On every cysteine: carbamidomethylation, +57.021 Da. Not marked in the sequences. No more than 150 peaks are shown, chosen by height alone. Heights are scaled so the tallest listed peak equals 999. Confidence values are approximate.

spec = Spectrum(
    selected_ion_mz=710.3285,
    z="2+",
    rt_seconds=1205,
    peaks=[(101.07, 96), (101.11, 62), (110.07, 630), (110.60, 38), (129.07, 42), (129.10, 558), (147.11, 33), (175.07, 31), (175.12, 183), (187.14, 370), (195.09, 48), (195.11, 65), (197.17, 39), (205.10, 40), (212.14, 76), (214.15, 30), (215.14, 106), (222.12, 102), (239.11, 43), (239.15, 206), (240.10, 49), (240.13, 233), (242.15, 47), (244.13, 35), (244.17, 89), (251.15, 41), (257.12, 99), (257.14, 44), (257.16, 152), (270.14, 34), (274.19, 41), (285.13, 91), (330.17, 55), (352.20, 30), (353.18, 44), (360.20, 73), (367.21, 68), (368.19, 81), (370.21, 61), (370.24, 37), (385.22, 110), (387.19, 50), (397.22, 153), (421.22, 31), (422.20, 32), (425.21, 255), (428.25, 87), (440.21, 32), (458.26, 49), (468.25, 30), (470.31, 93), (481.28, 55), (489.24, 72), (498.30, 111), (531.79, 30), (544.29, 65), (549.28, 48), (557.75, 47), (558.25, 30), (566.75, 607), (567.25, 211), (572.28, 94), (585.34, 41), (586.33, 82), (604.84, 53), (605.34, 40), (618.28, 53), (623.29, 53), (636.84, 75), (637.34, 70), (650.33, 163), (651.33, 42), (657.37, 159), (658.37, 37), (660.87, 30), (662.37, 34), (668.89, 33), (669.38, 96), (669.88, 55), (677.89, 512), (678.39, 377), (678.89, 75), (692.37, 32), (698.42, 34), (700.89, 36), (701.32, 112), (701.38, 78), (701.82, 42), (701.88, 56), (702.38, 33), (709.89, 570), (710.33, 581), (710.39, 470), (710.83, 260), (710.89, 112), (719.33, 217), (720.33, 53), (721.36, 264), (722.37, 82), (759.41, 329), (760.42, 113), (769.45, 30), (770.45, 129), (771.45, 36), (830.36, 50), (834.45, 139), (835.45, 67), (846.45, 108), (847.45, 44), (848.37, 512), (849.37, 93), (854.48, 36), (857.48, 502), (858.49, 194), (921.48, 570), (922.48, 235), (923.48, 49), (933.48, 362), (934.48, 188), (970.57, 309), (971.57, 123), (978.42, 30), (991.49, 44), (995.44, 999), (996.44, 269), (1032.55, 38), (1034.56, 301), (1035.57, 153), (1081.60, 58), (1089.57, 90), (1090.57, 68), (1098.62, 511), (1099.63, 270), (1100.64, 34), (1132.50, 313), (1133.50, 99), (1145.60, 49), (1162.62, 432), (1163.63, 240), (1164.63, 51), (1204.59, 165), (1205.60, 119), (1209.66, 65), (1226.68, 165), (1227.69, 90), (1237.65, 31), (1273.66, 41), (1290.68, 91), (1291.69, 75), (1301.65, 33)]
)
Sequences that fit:
#1 SSIHFETEEANR (0.99)
PTMs: none; Elemental formula: C59H90N18O23; Explained intensity: 30%; Bond coverage: 9 of 11; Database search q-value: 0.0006; Source protein: Unconventional myosin-XVIIIb (MYO18B, Q8IUG5); Residues: 2471-2482; Species: Homo sapiens; Measured neutral mass: 1418.642 Da; Residues whose order the peaks leave open: A10-N11
Peak annotations: 110.07 -> Imm-H, 175.07 -> b2, 175.12 -> y1, 270.14 -> b3-H2O, 360.20 -> y3, 397.22 -> a4, 425.21 -> b4, 489.24 -> y4, 544.29 -> a5, 557.75 -> y9-H2O 2+, 558.25 -> y9-H2O 2+ isotope, 566.75 -> y9 2+, 567.25 -> y9 2+ isotope, 572.28 -> b5, 618.28 -> y5, 623.29 -> y10 2+, 701.32 -> b6, 710.33 -> precursor 2+, 710.83 -> precursor 2+ isotope, 719.33 -> y6, 720.33 -> y6 isotope, 830.36 -> y7-H2O, 848.37 -> y7, 849.37 -> y7 isotope, 978.42 -> y8-NH3, 995.44 -> y8, 996.44 -> y8 isotope, 1132.50 -> y9, 1133.50 -> y9 isotope
Likely interfering peptide: KQQISLATQM(ox)VR, 2+, precursor 709.89. Ions: 257.16 -> b2, 274.19 -> y2, 385.22 -> b3, 421.22 -> y3, 498.30 -> b4, 549.28 -> y4, 585.34 -> b5, 650.33 -> y5, 698.42 -> b6, 721.36 -> y6, 769.45 -> b7, 834.45 -> y7, 921.48 -> y8, 1034.56 -> y9, 1145.60 -> b10, 1162.62 -> y10, 1290.68 -> y11

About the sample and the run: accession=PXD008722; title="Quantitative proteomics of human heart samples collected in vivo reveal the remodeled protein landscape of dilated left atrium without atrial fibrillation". This one is from Homo sapiens. The sample: material: right atrium biopsy; clinical group: mitral valve regurgitation; fraction: 11. The proteins underwent trypsin digestion. How were the spectra acquired? On Q Exactive, using HCD.